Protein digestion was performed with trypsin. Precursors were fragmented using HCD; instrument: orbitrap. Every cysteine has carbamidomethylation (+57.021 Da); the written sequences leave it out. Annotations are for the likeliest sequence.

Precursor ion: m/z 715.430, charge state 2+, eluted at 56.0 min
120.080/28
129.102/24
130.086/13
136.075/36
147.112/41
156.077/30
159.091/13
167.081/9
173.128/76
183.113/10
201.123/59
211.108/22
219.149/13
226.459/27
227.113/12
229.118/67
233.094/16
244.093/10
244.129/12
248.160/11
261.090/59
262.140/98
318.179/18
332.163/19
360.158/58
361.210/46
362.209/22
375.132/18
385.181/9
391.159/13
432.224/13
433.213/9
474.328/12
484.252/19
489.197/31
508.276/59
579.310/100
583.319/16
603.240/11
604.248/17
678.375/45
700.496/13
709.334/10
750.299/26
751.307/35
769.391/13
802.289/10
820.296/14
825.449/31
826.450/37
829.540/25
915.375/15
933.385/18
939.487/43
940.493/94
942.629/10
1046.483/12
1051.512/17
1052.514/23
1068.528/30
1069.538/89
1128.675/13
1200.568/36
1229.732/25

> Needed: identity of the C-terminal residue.
That is lysine (K).

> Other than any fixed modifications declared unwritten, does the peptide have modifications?
None.

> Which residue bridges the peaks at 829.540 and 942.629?
The gap equals 113.089 and corresponds to leucine or isoleucine (L/I), which has a residue mass of 113.084.

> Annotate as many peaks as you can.
129.102 = y1-H2O, 130.086 = y1-NH3, 147.112 = y1, 173.128 = a2, 183.113 = b2-H2O, 201.123 = b2, 248.160 = y2, 474.328 = y4, 700.496 = y6, 829.540 = y7, 942.629 = y8, 1128.675 = y10, 1229.732 = y11

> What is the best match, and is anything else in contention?
SITDALEILLITK, 99%

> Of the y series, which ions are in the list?
y1, y2, y4, y6, y7, y8, y10 and y11.